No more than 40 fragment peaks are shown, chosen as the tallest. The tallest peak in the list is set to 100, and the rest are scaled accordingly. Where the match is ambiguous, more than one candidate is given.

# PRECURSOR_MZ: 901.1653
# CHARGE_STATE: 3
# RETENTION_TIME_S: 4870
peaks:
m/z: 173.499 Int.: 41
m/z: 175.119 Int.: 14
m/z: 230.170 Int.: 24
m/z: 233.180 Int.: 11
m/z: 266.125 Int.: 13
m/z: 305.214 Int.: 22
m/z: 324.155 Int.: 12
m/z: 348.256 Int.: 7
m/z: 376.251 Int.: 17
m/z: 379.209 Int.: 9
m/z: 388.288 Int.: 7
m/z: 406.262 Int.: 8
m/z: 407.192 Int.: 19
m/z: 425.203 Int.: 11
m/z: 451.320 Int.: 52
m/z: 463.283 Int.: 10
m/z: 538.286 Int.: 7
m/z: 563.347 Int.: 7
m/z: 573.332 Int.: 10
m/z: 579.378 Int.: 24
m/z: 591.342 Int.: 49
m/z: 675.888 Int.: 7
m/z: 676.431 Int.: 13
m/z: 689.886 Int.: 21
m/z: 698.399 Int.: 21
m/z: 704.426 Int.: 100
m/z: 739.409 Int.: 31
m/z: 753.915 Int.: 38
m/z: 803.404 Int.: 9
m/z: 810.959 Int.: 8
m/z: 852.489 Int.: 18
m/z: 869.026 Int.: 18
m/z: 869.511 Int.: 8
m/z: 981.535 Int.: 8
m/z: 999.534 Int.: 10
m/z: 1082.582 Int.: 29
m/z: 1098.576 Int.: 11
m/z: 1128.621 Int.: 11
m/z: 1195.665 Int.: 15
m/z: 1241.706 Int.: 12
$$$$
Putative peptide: [TMTpro]-ASQLPPETLHQITELC[Carbamidomethyl]GAK[TMTpro] (high, 99%)
Modifications: a TMTpro tag on the N-terminus, carbamidomethylation on C16 and a TMTpro tag on K19; Calculated mass: 2700.4766 Da; Error: -0.9 ppm; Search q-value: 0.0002; Species: Rattus norvegicus; Neutral mass: 2700.474 Da; Order not shown by the fragments: P5-T8, G17-A18
Fragment ions:
int(HQ): 266.125
intact tag: 305.214
int(PPE): 324.155
a1: 348.256
b1: 376.251
int(LHQ): 379.209
int(PPET): 425.203
y1: 451.320
b2: 463.283
int(PPETL): 538.286
a3: 563.347
b3-18: 573.332
y3: 579.378
b3: 591.342
a4: 676.431
b10^2: 689.886
b4: 704.426
y4: 739.409
b11^2: 753.915
y5: 852.489
y6: 981.535
y15^2: 999.534
y7: 1082.582
b8: 1128.621
y8: 1195.665
b9: 1241.706

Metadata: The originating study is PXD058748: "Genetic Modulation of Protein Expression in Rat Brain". Biological source: Rattus norvegicus. The sample: material: whole brain. The proteins had been digested by trypsin. Fragment spectra were generated by HCD and measured on Orbitrap Fusion.